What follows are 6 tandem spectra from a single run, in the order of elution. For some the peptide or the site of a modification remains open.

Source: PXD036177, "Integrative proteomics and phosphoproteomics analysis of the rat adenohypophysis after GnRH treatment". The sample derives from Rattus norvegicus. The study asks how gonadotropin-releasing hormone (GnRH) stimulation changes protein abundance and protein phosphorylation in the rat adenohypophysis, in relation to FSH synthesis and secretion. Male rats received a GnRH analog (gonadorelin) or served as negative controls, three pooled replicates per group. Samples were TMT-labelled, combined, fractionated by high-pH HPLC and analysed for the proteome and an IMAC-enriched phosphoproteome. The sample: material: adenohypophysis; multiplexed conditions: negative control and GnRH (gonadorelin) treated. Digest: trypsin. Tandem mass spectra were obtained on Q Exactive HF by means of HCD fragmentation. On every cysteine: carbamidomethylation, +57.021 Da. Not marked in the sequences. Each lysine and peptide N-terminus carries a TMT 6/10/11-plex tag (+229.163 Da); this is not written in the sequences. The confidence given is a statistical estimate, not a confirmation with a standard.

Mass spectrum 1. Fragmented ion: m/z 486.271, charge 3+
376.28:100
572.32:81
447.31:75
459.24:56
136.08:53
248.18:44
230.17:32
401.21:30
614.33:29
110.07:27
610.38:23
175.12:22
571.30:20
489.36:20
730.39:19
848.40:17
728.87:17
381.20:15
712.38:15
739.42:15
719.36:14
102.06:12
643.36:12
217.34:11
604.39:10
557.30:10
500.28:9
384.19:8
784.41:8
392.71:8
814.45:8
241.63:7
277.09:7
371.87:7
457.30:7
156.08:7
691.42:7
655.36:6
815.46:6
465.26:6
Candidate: VQDASLNVPER [medium, 75%]
Precursor neutral mass: 1455.791 Da
Peak annotations:
ion	m/z
immonium E	102.06
y1	175.12
whole tag	230.17
y3-NH3	384.19
y3	401.21
b2	457.30
y4	500.28
b3	572.32
y5	614.33
b4	643.36
b5-H2O	712.38
b5	730.39
y7	814.45

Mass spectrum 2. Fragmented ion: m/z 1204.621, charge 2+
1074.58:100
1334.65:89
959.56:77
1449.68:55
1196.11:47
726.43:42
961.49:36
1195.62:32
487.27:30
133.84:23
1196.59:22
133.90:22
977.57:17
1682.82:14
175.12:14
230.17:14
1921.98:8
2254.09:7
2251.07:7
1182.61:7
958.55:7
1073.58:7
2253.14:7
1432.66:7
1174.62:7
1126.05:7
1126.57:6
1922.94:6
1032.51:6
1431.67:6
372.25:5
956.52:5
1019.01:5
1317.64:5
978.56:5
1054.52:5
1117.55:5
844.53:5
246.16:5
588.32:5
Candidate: AADKDN[+0.9840]CFATEGPNLVAR [high, 99%]
Molecular formula: C97[13C]8H168N26[15N]2O34S
Matched intensity: 81%
Bond coverage: 12 of 17
Precursor neutral mass: 2407.227 Da
Peak annotations:
ion	m/z
y1	175.12
whole tag	230.17
y2	246.16
b2	372.25
b3	487.27
int DKD	588.32
y7	726.43
b4	844.53
y9	956.52
b5	959.56
y15²⁺	961.49
y16²⁺	1019.01
b15²⁺	1032.51
y17²⁺	1054.52
b6	1074.58
b17²⁺	1117.55
y11	1174.62
precursor-H2O²⁺	1195.62
precursor-NH3²⁺	1196.11
y12-NH3	1317.64
y12	1334.65
y13-H2O	1431.67
y13-NH3	1432.66
y13	1449.68
b11	1682.82
y15	1921.98

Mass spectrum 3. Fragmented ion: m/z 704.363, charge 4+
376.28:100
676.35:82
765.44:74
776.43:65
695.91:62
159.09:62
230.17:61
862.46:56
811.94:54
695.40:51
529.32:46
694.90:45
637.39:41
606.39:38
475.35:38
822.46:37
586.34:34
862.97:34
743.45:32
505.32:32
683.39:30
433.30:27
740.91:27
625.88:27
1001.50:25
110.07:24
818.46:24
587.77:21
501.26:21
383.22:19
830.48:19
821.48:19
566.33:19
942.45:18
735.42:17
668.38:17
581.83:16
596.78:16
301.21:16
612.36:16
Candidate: LGEM[+15.9949]WN[+0.9840]NTAADDKQPYEK [low, 50%]; LGEM[+15.9949]WNN[+0.9840]TAADDKQPYEK [low, 45%]
Precursor neutral mass: 2813.423 Da
Peak annotations for the leading candidate:
ion	m/z
immonium W	159.09
whole tag	230.17
y1	376.28
y4²⁺	383.22
y2	505.32
b3	529.32
b4-CH4SO	612.36
y6²⁺	625.88
y3	668.38
b4	676.35
y7²⁺	683.39
y8²⁺	740.91
y4	765.44
y9²⁺	776.43
y10²⁺	811.94
y11²⁺	862.46

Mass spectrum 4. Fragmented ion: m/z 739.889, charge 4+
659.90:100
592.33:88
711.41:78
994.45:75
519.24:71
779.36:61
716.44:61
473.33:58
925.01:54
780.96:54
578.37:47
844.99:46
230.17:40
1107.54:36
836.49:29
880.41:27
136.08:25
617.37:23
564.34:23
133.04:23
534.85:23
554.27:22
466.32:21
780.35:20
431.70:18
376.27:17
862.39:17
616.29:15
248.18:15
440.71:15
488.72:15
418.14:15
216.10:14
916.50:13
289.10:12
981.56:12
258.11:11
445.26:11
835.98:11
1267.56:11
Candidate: CEPYTNLCQEIYSHTKPK as its M+1 isotope [high, 99%]
Molecular formula: C122[13C]12H210N29[15N]3O38S2
Matched intensity: 74%
Bond coverage: 15 of 17
Precursor neutral mass: 2955.527 Da (M+1 peak)
Peak annotations:
ion	m/z
immonium C(cam)	133.04
immonium Y	136.08
int TN	216.10
whole tag	230.17
int QE	258.11
int CQ	289.10
y1	376.27
int CQE	418.14
y4²⁺	466.32
y2	473.33
b2	519.24
y5²⁺	534.85
y6²⁺	578.37
b3	616.29
y7²⁺	659.90
y8²⁺	716.44
b4	779.36
y9²⁺	780.96
y10-NH3²⁺	836.49
y10²⁺	844.99
b5-H2O	862.39
b5	880.41
y11-NH3²⁺	916.50
y11²⁺	925.01
y12²⁺	981.56
b6	994.45
b7	1107.54
b8	1267.56

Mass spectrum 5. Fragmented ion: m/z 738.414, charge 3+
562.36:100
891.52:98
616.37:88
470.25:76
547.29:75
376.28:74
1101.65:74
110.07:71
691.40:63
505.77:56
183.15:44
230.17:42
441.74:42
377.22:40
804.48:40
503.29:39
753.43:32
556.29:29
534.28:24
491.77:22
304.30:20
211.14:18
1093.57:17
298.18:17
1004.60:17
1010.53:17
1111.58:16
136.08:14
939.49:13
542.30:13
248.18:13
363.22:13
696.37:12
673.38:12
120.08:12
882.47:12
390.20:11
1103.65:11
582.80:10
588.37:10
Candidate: CLIHEGATPISLEWK as its M+1 isotope [high, 99%]
Molecular formula: C95[13C]8H164N22[15N]2O27S
Matched intensity: 88%
Bond coverage: 14 of 14
Precursor neutral mass: 2212.220 Da (M+1 peak)
Peak annotations:
ion	m/z
immonium H	110.07
int PI-CO	183.15
int PI	211.14
whole tag	230.17
int PIS	298.18
y1	376.28
b4²⁺	377.22
b1	390.20
b5²⁺	441.74
b6²⁺	470.25
b2	503.29
b7²⁺	505.77
b8-H2O²⁺	547.29
b8²⁺	556.29
y2	562.36
a3	588.37
b3	616.37
y3-H2O	673.38
y3	691.40
b4	753.43
y4	804.48
b5	882.47
y5	891.52
b6	939.49
y6	1004.60
b7	1010.53
b8-H2O	1093.57
y7	1101.65
b8	1111.58

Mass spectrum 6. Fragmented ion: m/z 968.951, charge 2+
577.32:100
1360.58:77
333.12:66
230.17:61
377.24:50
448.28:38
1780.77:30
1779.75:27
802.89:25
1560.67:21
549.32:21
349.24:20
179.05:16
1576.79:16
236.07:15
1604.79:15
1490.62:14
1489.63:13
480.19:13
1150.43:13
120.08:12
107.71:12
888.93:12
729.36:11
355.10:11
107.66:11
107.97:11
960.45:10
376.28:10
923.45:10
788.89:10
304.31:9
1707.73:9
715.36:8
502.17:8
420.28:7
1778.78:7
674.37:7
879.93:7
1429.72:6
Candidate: no peptide assigned
Precursor neutral mass: 1935.887 Da